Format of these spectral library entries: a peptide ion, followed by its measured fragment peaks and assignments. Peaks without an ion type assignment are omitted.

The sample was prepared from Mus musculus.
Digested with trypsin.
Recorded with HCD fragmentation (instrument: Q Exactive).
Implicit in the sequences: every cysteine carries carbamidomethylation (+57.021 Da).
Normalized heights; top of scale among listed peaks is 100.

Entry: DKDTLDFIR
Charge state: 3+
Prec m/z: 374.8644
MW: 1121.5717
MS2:
120.081(100) imm. F
158.092(10) y1-NH3
175.119(78) y1
218.137(7) y3^2
226.118(13) b2-H2O
244.129(12) b2
271.176(16) y2-NH3
288.203(75) y2
341.146(9) b3-H2O
359.155(10) b3
435.271(66) y3
442.193(19) b4-H2O
460.203(40) b4
532.286(12) y4-H2O
550.298(78) y4
$$$$
Conf.: 99%